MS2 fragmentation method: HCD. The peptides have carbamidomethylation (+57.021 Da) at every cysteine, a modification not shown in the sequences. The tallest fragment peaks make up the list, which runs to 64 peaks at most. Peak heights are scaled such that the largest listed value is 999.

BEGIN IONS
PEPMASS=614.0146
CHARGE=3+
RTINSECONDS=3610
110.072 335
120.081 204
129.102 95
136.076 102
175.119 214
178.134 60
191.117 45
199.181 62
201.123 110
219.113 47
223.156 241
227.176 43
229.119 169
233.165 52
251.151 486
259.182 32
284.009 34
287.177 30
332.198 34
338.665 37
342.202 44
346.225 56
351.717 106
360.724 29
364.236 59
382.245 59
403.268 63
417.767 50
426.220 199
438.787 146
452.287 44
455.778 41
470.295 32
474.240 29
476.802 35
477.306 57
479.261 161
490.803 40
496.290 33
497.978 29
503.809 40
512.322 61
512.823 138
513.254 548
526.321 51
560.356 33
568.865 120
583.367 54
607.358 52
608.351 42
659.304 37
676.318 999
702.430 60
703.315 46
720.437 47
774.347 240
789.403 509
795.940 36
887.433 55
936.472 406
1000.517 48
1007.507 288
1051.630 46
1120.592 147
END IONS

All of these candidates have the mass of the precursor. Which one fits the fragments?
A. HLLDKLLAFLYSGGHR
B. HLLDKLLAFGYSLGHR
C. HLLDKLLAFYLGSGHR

Best fit: A

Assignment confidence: 99%
Matched peaks:
| m/z | ion |
|---|---|
| 110.07 | H immonium |
| 120.08 | F immonium |
| 136.08 | Y immonium |
| 175.12 | y1 |
| 191.12 | int. AF-CO |
| 199.18 | int. LL-CO |
| 201.12 | int. LD-CO |
| 219.11 | int. AF |
| 223.16 | a2 |
| 227.18 | int. LL |
| 229.12 | int. LD |
| 251.15 | b2 |
| 332.20 | int. LAF |
| 338.67 | y6 2+ |
| 342.20 | int. LLD |
| 346.23 | b3-H2O |
| 351.72 | b6-H2O 2+ |
| 360.72 | b6 2+ |
| 364.24 | b3 |
| 426.22 | y4 |
| 470.30 | int. LLDK |
| 479.26 | b4 |
| 513.25 | y5 |
| 526.32 | b9 2+ |
| 607.36 | b5 |
| 676.32 | y6 |
| 702.43 | b6-H2O |
| 720.44 | b6 |
| 789.40 | y7 |
| 936.47 | y8 |
| 1007.51 | y9 |
| 1051.63 | b9 |
| 1120.59 | y10 |